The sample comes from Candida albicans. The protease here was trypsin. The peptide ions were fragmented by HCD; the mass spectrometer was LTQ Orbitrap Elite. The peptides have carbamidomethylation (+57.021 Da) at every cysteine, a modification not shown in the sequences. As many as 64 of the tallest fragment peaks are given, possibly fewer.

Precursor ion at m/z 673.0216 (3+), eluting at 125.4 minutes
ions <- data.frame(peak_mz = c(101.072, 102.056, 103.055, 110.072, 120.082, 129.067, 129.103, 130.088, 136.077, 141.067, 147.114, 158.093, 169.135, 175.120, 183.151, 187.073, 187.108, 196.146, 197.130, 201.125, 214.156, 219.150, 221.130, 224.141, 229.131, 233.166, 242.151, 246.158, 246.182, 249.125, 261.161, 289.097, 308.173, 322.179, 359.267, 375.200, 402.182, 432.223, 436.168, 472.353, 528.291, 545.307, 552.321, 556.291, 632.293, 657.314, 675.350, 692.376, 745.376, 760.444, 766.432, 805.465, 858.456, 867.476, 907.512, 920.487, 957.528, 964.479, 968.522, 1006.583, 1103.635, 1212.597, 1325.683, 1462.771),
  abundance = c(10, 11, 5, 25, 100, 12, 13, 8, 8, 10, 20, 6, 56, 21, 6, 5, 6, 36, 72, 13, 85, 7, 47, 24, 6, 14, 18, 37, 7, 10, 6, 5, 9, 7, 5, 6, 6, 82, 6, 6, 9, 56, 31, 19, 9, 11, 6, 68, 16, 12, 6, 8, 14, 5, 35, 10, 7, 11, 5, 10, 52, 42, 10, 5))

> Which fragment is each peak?
175.12 = y1 +R | 246.16 = y2 +A | 375.20 = y3 +E | 432.22 = y4 +G | 545.31 = y5 +L | 692.38 = y6 +F | 805.47 = y7 +I | 920.49 = y8 +D | 249.13 = b2 +TF | 556.29 = b5 +GIH | 766.43 = b7 +PL | 867.48 = b8 +T | 968.52 = b9 +T | 1212.60 = b11 +ED | 1325.68 = b12 +I | 158.09 = y1-NH3 | 229.13 = y2-NH3 | 675.35 = y6-NH3 | 221.13 = a2 | 187.07 = internal GE | 233.17 = internal IF-CO | 261.16 = internal IF | 308.17 = internal GIH | 657.31 = internal PLTTED | 102.06 = imm. E | 110.07 = imm. H | 120.08 = imm. F

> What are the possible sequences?
TFGIHPLTTEDIFLGEAR
Match confidence: near certain, 99%
Looks chimeric with: QLPVFCQLLVK, 2+, precursor 672.89. Ions: 147.11 = y1 | 242.15 = b2 | 246.18 = y2 | 359.27 = y3 | 472.35 = y4 | 745.38 = b6 | 760.44 = y6 | 907.51 = y7 | 1006.58 = y8 | 1103.64 = y9